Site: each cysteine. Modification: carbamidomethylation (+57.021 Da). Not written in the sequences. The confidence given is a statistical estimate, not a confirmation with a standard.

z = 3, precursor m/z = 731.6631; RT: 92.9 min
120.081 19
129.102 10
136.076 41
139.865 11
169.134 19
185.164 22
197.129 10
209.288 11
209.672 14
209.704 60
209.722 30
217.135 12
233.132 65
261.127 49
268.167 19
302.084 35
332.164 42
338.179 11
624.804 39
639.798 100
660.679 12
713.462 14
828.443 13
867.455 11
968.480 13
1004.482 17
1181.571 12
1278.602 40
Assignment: M(ox)LAYSFGEPPAHFDFEYR (confidence 0.60)
Ion assignments:
120.081	imm(F)
136.076	imm(Y)
197.129	b2-CH4SO
233.132	a2
261.127	b2
268.167	b3-CH4SO
332.164	b3
338.179	y2
639.798	y10^2
1278.602	y10

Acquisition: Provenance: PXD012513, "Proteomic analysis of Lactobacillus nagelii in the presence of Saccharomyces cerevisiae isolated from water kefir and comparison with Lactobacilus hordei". Recorded for this sample: organism: Liquorilactobacillus hordei; strain: TMW 1.1822; material: whole culture cells; treatment: none (single culture); time: 10 hour; medium: water kefir medium. Proteolysis: trypsin. Spectra from Q Exactive HF, fragmentation method HCD.